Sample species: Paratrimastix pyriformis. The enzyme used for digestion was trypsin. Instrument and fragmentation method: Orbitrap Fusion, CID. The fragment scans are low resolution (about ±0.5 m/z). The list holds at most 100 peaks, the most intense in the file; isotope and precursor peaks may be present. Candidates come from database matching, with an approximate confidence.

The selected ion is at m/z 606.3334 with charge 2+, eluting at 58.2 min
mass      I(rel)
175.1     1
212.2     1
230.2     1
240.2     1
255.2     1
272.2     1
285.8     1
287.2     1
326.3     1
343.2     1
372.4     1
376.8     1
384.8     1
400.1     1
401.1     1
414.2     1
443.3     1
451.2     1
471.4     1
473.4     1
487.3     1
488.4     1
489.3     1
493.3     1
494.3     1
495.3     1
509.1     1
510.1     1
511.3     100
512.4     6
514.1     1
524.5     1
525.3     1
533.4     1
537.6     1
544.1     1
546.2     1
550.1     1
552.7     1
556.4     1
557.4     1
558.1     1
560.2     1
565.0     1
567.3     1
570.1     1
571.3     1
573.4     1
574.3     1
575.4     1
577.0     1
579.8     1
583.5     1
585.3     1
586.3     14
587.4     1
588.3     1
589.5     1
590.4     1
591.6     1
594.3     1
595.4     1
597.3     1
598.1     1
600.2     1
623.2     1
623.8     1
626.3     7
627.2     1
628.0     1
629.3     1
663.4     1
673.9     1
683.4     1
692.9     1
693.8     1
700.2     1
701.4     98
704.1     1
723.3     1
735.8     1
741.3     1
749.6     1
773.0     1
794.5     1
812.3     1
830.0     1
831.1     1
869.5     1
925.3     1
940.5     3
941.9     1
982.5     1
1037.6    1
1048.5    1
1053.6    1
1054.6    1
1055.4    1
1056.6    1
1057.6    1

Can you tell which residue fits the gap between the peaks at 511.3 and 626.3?
That is a gap of 115.0, so it matches aspartate (D) (residue mass 115.0).

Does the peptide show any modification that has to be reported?
Yes. Modification(s): a TMT 6/10/11-plex tag on the N-terminus.

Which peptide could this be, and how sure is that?
(+229.16)-GLADDPAAPR
Est. probability: 0.99
Alternatives: none in contention

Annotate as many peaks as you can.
{"511.3": "y5", "512.4": "y5 13C", "586.3": "b4", "587.4": "b4 13C", "626.3": "y6", "627.2": "y6 13C", "701.4": "b5", "940.5": "b8"}

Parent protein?
N-acetyl-D-glucosamine kinase (PAPYR_4135, A0ABQ8UMP5), residues 1627 to 1636.

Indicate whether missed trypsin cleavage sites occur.
Count: 0.

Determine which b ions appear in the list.
b4, b5 and b8.

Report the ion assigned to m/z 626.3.
m/z 626.3, ion y6, the last 6 residues (DPAAPR), charge 1+.